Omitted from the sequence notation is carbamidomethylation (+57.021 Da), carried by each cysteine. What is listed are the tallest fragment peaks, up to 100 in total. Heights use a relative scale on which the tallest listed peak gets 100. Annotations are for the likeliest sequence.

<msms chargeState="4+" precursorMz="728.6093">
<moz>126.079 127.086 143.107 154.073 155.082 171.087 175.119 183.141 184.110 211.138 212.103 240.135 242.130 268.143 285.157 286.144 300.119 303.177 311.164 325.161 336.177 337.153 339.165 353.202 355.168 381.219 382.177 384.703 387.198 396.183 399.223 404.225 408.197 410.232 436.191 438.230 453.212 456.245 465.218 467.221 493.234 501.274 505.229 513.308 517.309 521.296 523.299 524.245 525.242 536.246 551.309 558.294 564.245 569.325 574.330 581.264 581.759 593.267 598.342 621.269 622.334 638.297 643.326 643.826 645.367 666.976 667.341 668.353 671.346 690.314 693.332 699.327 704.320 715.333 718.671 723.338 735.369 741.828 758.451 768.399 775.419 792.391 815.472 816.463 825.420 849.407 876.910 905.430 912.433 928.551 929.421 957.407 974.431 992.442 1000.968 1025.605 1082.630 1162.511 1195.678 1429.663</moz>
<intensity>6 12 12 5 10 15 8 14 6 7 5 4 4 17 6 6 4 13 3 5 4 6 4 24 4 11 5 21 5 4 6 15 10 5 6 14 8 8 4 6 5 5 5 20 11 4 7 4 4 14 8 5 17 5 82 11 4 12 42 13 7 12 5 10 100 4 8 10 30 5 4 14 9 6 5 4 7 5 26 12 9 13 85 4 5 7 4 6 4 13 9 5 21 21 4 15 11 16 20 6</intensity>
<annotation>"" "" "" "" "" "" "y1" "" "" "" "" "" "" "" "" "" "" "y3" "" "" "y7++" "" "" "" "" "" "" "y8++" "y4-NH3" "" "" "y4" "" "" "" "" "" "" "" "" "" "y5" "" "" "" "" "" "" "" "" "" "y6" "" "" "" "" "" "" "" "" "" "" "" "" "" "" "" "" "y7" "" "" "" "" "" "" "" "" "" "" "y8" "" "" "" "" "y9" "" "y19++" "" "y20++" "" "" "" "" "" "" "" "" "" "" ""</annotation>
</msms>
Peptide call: GLTGPIGPP[Oxidation]GPAGAP[Oxidation]GDKGEAGP[Oxidation]SGPP[Oxidation]GPTGAR
Estimated confidence: very low
Precursor neutral mass: 2910.408 Da

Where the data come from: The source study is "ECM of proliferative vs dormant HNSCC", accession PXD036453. Species listed for the study: Homo sapiens and Mus musculus. Sample details: strain: HEp3; material: tumor xenograft; health: head and neck squamous cell carcinoma; tumor state: proliferative; extract: decellularized ECM-enriched insoluble fraction. Protease: trypsin. Instrument = LTQ Orbitrap Velos.